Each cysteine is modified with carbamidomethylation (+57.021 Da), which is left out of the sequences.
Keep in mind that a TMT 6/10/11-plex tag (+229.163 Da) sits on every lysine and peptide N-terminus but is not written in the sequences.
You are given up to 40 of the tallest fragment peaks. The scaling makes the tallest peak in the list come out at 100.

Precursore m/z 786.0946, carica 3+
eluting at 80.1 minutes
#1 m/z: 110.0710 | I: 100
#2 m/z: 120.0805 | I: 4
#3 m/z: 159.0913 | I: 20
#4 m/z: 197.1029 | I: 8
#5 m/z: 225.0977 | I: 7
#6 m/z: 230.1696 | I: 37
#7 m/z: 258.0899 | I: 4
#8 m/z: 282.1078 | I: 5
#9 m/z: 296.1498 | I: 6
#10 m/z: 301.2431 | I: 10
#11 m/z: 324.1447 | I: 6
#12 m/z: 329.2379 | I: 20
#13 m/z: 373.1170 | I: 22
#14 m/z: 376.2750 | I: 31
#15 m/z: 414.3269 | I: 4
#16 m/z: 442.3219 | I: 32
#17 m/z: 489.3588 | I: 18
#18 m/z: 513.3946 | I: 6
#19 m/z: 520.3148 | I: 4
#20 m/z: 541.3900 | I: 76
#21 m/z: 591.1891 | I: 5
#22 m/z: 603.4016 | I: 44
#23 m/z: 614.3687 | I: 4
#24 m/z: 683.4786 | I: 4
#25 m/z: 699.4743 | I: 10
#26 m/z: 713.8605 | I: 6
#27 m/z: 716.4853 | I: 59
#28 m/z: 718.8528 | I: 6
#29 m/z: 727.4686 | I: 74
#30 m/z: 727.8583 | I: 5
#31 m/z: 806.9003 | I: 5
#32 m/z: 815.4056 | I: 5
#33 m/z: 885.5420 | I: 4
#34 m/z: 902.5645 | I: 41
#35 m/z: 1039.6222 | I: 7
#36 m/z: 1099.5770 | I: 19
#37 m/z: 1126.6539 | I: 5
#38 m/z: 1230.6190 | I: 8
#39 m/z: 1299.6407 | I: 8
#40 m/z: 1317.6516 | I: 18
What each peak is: y1 at 376.28, y2 at 489.36, y3 at 603.40, y4 at 716.49, y5 at 902.56, y6 at 1039.62, y6++ at 520.31, y7 at 1126.65, y11++ at 815.41, b1 at 329.24, b2 at 442.32, b3 at 541.39, b4 at 727.47, b7 at 1099.58, b8 at 1230.62, b9 at 1317.65, b10++ at 727.86, y5-NH3 at 885.54, y11-NH3++ at 806.90, b9-H2O at 1299.64, b10-H2O++ at 718.85, a1 at 301.24, a2 at 414.33, a3 at 513.39, a4 at 699.47, int. SH-CO at 197.10, int. SH at 225.10, int. PC at 258.09, int. HW-CO at 296.15, int. HW at 324.14, int. PCD at 373.12, int. PCDMS at 591.19, imm(H) at 110.07, imm(W) at 159.09, tag ion at 230.17
Top candidate: VLVWPCDMSHWLNLK - 0.99
Modified residues: only the fixed ones; Molecular formula: C104[13C]8H172N24[15N]2O25S2; Monoisotopic mass: 2355.2637 Da; Mass error: -0.8 ppm; Matched intensity: 97%; Bond coverage: 12 of 14; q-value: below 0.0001; Protein match: UDP-glucuronosyltransferase 2A3 (Ugt2a3, Q8BWQ1); Position in protein: 26-40; Organism: Mus musculus

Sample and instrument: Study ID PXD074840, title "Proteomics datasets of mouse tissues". The sample was taken from Mus musculus. The sample: strain: C57BL/6N; sex: male and female mixed in TMT set. enzyme=trypsin. For these measurements the instrument was Orbitrap Exploris 240 and fragmentation was done by HCD.